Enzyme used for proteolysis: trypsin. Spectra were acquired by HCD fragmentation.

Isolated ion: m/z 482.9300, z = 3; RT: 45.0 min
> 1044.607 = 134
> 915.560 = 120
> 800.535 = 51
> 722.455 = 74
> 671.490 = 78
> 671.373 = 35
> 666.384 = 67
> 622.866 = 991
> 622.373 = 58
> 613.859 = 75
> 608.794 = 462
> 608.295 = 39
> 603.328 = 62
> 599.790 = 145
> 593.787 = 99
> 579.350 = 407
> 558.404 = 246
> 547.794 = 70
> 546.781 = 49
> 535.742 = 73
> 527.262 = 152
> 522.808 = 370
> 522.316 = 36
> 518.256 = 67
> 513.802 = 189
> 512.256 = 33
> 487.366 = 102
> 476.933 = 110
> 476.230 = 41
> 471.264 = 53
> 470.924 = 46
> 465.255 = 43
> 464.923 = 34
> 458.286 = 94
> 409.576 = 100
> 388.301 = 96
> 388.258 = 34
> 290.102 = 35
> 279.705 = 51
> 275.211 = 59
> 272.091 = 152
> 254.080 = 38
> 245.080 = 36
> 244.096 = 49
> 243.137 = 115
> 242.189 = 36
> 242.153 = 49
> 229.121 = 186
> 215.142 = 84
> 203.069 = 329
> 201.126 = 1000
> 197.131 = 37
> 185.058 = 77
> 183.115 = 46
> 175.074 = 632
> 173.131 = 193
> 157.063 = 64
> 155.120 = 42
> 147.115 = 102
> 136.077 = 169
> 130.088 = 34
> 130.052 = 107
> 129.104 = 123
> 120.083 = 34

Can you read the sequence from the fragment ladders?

Precursor m/z 482.9300, charge 3+, neutral mass 1445.768 Da.

y series read C-terminus first; origin at water plus a proton (19.018):
y1 147.115: +128.097 = K
y2 275.211: +128.096 = K
y4 487.366: +212.155 = possibly L/I + V (order not shown)
y5 558.404: +71.038 = A
y6 671.490: +113.086 = L/I
y7 800.535: +129.045 = E
y8 915.560: +115.025 = possibly D
y9 1044.607: +129.047 = E
Mass difference, last y ion to MH+: 402.17 = a stretch of undetermined residues

With a proton (1.007) as the starting point, the b ladder from the N-terminus reads:
b2 203.069: +202.062 = possibly A + M, or D + S (order not shown)
b3 290.102: +87.033 = S

Joining the ladders at b 290.102 and y 1044.607: 113.07 = L/I

Result: [202.062 Da]SLE[115.025 Da]ELA[212.155 Da]KK, incomplete where a mass is shown. L is written for L/I.

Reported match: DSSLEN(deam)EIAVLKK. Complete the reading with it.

DS weighs 202.059, for the gap of 202.062.
N(deam) weighs 115.027, for the gap of 115.025.
VL weighs 212.152, for the gap of 212.155.
Calculated mass 1445.761 Da; observed 1445.768 Da.

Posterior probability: 0.99
Peaks accounted for:
y1: 147.115
y2: 275.211
y4: 487.366
y5: 558.404
y5++: 279.705
y6: 671.490
y7: 800.535
y8: 915.560
y8++: 458.286
y9: 1044.607
y9++: 522.808
y10++: 579.350
y11++: 622.866
y12++: 666.384
b2: 203.069
b3: 290.102
y1-H2O: 129.104
y1-NH3: 130.088
y9-H2O++: 513.802
y11-H2O++: 613.859
b2-H2O: 185.058
b3-H2O: 272.091
a2: 175.074
precursor-H2O+++: 476.933
SL-CO internal: 173.131
SL-H2O internal: 183.115
SL internal: 201.126
LE-CO internal: 215.142
LK internal: 242.189
LE internal: 243.137
EN(deam) internal: 245.080